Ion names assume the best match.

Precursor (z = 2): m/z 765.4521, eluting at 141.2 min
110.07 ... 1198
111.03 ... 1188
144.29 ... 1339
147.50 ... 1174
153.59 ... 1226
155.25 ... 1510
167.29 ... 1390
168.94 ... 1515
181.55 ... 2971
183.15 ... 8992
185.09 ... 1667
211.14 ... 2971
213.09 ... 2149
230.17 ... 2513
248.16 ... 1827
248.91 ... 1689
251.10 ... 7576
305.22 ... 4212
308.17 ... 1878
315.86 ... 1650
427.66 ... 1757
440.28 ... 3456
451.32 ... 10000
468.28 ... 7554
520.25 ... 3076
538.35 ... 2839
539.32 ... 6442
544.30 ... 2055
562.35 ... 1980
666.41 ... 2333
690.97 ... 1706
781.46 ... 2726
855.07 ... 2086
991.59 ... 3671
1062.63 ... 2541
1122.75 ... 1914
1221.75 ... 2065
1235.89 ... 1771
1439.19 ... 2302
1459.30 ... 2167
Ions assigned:
y1 +K(+304.21) 451.32
y2 +S 538.35
y4 +GW 781.46
y6 +PL 991.59
y7 +A 1062.63
b1 +(+304.21)-Y 468.28
b2 +A 539.32
a1 440.28
intact tag 305.22
Leading candidate: (+304.21)-YAPLGWSK(+304.21)
Probability: 99%
Alternatives: none
PTMs: a TMTpro tag on the N-terminus and a TMTpro tag on K8
Calculated monoisotopic mass: 1528.8899 Da
Share of listed intensity explained: 38%
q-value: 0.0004
Protein: Cytoplasmic dynein 1 heavy chain 1 (Dync1h1, Q9JHU4)
Residues: 4194-4201
Taxon: Mus musculus

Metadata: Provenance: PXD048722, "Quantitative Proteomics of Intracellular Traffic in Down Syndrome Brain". The specimen is from Mus musculus. The sample: strain: Ts65Dn x B6C3F1 offspring; material: cerebral cortex synaptic fraction; extract: Triton-insoluble synaptic fraction. Proteolysis: trypsin. The peptides were measured on Orbitrap Fusion.